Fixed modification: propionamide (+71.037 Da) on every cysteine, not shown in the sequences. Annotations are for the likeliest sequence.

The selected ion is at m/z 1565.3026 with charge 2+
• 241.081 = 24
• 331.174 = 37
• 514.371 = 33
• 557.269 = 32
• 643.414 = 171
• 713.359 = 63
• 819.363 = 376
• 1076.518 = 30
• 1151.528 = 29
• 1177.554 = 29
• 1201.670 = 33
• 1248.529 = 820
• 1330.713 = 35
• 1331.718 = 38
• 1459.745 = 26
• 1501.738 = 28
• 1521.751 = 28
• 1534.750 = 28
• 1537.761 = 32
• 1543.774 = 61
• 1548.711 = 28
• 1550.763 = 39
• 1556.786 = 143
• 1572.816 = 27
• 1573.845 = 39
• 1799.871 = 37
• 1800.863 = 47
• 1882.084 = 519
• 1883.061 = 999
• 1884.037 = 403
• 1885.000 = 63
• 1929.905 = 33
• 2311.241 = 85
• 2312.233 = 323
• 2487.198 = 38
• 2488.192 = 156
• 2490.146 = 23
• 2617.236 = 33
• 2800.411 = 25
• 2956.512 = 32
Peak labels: y4 = 514.371, y5 +E = 643.414, y10 = 1201.670, y11 +E = 1330.713, y12 +E = 1459.745, y16 = 1882.084, y19 +WQD = 2311.241, y25++ = 1521.751, b3 +SSR = 331.174, b5 +PE = 557.269, b7 +FD = 819.363, b10 +WQD = 1248.529, b15 = 1799.871, b21 = 2487.198, b18-H2O++ = 1076.518, b20-H2O++ = 1177.554, prec-NH3++ = 1556.786, y11 M+1 = 1331.718, b15 M+1 = 1800.863
Proposed peptide: SSRPEFDWQDPLVLEEQLTTDEILIR
Est. probability: 90%
Bonds covered: 10 of 25
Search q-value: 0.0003
Protein: Glutaryl-CoA dehydrogenase, mitochondrial (GCDH, Q92947)
Residues: 43-68

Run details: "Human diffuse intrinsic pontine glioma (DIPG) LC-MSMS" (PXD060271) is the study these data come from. The sample derives from Homo sapiens. The digest was prepared with trypsin. The spectra come from Q Exactive HF, and fragmentation was by HCD.